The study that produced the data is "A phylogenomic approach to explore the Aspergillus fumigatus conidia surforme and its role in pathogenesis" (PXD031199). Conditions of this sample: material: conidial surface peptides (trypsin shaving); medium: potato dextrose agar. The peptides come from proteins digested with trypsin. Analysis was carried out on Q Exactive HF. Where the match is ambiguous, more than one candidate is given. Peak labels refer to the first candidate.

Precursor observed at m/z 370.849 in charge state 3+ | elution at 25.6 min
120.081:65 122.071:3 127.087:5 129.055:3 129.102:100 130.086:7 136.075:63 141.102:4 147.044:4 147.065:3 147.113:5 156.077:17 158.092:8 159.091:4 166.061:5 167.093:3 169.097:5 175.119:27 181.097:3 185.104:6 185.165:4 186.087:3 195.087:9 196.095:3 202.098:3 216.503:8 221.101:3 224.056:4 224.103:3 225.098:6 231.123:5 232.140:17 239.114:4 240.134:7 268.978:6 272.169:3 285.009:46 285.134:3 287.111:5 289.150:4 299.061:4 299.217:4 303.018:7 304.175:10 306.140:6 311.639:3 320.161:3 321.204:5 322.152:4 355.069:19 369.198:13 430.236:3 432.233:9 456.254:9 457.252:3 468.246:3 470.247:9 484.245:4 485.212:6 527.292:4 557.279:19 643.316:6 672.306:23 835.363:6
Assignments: 175.12 [y1 +R], 232.14 [y2 +G], 369.20 [y3 +H], 185.10 [y3++], 470.25 [y4 +T], 557.28 [y5 +S], 672.31 [y6 +D], 835.36 [y7 +Y], 158.09 [y1-NH3], 120.08 [imm. F], 136.08 [imm. Y]
Proposed sequence: FKYDSTHGR - 99%
Chemical formula: C49H71N15O15 | Theoretical neutral mass: 1109.5254 Da | Bonds covered: 7 of 8 | From protein: Glyceraldehyde-3-phosphate dehydrogenase (AnigIFM63604_009208, A0A9W6EET6) | Protein positions: 46-54 | Observed mass: 1109.525 Da | Cleavage: one end was not made by the enzyme | Order not shown by the fragments: F1-K2